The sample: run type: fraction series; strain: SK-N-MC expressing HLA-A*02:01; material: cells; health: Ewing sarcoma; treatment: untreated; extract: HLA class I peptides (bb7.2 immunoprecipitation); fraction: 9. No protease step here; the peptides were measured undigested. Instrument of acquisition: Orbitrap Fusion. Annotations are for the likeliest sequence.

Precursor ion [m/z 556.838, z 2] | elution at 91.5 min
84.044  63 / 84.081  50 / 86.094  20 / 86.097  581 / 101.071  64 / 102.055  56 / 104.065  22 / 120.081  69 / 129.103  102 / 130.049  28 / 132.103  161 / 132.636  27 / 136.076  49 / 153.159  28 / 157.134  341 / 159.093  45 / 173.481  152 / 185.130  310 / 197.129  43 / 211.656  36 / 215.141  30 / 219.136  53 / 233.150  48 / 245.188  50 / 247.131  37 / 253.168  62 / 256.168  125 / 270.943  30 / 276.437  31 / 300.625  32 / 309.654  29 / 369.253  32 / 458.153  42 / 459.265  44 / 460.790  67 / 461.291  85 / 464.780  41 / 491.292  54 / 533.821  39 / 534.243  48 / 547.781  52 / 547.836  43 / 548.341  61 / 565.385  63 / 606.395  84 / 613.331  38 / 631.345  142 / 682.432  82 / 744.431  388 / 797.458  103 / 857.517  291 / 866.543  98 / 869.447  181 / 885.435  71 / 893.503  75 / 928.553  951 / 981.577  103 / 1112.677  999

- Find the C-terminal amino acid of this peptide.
  The residue is leucine or isoleucine (L/I).

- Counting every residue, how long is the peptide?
  It has 10 residues.

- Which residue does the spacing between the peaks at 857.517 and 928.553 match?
  Observed difference: 71.036. Matching residue: alanine (A). Residue mass: 71.037.

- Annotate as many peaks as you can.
  86.097 -> Imm-L/I; 132.103 -> y1; 157.134 -> a2; 185.130 -> b2; 247.131 -> y2; 256.168 -> b3; 369.253 -> b4; 464.780 -> y8^2; 491.292 -> b9^2; 547.836 -> parent-H2O^2; 613.331 -> y5-H2O; 631.345 -> y5; 744.431 -> y6; 857.517 -> y7; 928.553 -> y8; 981.577 -> b9; 1112.677 -> parent

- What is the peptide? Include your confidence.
  ALALIRLDDL
Confidence: 0.99
Alternative assignments: none close

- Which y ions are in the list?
  y1, y2, y5, y6, y7 and y8.

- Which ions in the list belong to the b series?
  b2, b3, b4 and b9.

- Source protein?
  RNA-binding protein PNO1 (PNO1, Q9NRX1), residues 149 to 158.